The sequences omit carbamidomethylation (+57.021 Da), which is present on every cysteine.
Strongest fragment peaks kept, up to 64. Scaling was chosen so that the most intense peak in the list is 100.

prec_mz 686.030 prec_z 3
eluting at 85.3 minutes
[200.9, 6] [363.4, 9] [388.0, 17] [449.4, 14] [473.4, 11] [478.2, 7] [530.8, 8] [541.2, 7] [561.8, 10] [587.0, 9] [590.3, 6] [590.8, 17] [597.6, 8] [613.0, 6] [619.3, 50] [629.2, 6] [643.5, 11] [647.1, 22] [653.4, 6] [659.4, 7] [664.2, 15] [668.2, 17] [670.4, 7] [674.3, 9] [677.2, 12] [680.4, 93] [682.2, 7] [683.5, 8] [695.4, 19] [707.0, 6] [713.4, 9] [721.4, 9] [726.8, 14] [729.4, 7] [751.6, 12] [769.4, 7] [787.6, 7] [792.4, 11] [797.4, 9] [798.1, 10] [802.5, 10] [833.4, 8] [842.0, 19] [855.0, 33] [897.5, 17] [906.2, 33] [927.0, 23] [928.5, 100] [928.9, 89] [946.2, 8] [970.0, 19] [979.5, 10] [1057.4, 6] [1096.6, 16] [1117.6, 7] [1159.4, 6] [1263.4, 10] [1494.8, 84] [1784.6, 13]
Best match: VTFDVEEGPKGPAAANVQKV, almost certain, 99%
PTMs: none
Monoisotopic mass: 2055.0637 Da
Backbone bonds with an ion: 15 of 19
Organism: Desulfonema magnum
Explained peaks: 200.9 b2, 449.4 y9++, 473.4 y4, 478.2 y10++, 590.8 y12++, 619.3 y13++, 629.2 b12++, 647.1 b19+++ or y19-H2O+++, 664.2 b13++, 674.3 y14-H2O++ or b6-NH3, 680.4 prec-H2O+++, 683.5 y14++, 726.8 b15-NH3++ or b15-H2O++, 729.4 y7, 792.4 b16++ or a7, 797.4 y16++, 802.5 b7-H2O, 842.0 b17++, 855.0 y17++, 897.5 y9, 906.2 b18++, 928.5 y18++, 970.0 b19++ or y19-H2O++, 979.5 y19++, 1159.4 b11, 1494.8 y15

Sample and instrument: Source species: Desulfonema magnum str. Montpellier. Experimental condition: material: cells; medium: butyrate; extract: whole-cell lysate, in-solution tryptic digest (shotgun). The digesting enzyme was trypsin. The spectra were recorded on Bruker Daltonics amaZon series. Low-resolution MS/MS; allow 0.5 m/z on fragment masses.